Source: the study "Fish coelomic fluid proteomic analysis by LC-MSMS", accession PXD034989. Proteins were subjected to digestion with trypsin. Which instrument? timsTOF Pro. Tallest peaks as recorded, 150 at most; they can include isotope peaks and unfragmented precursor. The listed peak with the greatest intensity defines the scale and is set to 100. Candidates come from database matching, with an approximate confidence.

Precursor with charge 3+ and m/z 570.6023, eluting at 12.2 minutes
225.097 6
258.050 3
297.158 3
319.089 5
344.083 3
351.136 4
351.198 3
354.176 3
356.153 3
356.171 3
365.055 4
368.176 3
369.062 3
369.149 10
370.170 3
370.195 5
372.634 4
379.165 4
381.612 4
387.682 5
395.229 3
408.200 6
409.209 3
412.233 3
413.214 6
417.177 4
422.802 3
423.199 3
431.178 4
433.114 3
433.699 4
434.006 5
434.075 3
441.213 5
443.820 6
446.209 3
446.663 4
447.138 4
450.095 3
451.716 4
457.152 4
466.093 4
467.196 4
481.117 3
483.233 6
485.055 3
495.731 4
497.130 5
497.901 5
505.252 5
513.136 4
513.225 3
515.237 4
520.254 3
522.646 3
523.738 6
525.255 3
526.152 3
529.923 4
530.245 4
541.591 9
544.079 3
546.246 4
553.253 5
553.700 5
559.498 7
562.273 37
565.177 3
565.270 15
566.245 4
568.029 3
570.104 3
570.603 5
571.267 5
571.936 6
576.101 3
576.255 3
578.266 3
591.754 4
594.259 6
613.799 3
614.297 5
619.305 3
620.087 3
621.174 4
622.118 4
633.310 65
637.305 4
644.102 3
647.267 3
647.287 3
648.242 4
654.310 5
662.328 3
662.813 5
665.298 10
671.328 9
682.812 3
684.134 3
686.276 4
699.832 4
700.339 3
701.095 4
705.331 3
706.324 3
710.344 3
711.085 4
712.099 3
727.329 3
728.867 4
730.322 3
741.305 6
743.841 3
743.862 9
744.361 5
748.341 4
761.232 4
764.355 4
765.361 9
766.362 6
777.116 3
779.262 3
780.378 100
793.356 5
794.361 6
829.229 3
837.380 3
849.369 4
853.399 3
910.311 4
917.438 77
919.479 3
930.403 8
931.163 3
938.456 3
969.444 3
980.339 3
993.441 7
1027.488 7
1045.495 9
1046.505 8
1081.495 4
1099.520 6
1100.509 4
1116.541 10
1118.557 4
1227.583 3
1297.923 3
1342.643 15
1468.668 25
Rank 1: SHSGPQAQHFAC[Carbamidomethyl]INR (99%)
Modified residues: carbamidomethylation on C12; Elemental formula: C71H108N26O22S; Calculated mass: 1708.7852 Da; Precursor mass error: -0.1 ppm; Matched intensity: 49%; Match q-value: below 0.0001; Observed mass: 1708.785 Da; Order taken from the database: P5-Q6, C12-R15
Peak identities:
mz,ion
225.097,b2
351.136,b4-H2O
354.176,int GPQA
356.171,int HFA
369.149,b4
370.170,int SGPQ
530.245,b10-H2O(2+)
541.591,y14(3+)
562.273,y4
566.245,b11-NH3(2+)
570.603,precursor(3+)
576.255,b6-H2O
594.259,b6
633.310,y5
637.305,a7
647.287,b7-H2O
662.813,y11-NH3(2+)
665.298,b7
671.328,y11(2+)
699.832,y12(2+)
700.339,y12(2+) 13C
765.361,a8
766.362,a8 13C
780.378,y6
793.356,b8
917.438,y7
930.403,b9
1045.495,y8
1046.505,y8 13C
1099.520,y9-NH3
1116.541,y9
1468.668,y13-NH3